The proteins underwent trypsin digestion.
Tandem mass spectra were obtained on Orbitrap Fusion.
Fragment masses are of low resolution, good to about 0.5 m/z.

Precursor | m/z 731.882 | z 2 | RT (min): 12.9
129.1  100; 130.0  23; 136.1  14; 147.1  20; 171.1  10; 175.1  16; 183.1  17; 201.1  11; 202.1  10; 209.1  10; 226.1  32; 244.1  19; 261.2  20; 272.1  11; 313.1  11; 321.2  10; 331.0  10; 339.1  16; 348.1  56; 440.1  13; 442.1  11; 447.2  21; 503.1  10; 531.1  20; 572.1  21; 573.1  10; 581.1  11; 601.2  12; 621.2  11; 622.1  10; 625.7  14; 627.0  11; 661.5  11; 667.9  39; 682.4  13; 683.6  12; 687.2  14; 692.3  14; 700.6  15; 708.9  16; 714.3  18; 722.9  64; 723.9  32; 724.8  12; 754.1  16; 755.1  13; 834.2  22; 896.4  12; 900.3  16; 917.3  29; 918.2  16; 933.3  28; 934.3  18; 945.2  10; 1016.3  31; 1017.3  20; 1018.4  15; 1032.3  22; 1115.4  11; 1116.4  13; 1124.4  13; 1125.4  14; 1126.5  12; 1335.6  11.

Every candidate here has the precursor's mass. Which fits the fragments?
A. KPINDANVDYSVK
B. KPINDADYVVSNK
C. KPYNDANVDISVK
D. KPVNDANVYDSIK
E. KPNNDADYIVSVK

Choice B (KPINDADYVVSNK). b and y ions matched to peaks: 5 for A, 13 for B, 6 for C, 7 for D and 6 for E.

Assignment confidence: secure, 99%
Interpreted peaks: 129.1: y1-H2O+, 136.1: Y immonium, 147.1: y1+, 209.1: b2-NH3+, 226.1: b2+, 244.1: y2-NH3+, 261.2: y2+, 321.2: b3-H2O+, 339.1: b3+, 348.1: y3+, 447.2: y4+, 621.2: b6-H2O+, 667.9: y12++, 692.3: y6-NH3+, 722.9: prec-H2O++, 900.3: b8-NH3+, 917.3: b8+, 918.2: b8+ iso1, 1016.3: b9+, 1017.3: b9+ iso1, 1115.4: b10+, 1124.4: y10+